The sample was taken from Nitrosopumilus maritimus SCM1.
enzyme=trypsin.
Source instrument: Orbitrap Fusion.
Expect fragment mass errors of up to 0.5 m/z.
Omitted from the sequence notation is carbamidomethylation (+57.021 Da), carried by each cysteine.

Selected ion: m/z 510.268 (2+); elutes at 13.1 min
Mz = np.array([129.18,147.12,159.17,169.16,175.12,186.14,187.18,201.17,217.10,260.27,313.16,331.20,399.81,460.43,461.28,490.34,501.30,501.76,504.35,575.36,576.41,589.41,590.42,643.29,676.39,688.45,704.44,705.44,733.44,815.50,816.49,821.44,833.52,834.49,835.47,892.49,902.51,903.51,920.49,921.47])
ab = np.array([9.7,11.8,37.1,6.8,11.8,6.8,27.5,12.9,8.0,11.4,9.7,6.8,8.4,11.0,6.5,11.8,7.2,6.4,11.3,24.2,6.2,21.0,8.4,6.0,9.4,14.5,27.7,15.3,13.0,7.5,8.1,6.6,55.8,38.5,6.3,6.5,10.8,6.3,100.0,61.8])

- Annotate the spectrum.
  147.12 (y1), 260.27 (y2), 460.43 (y4), 589.41 (y5), 704.44 (y6), 833.52 (y7), 920.49 (y8), 187.18 (b2), 129.18 (y1-H2O), 815.50 (y7-H2O), 816.49 (y7-NH3), 902.51 (y8-H2O), 169.16 (b2-H2O), 159.17 (a2), 501.30 (prec-H2O^2+), 590.42 (y5 isotope), 705.44 (y6 isotope), 834.49 (y7 isotope), 921.47 (y8 isotope)

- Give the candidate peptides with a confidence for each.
  VSEDESLLK
Probability correct: 99%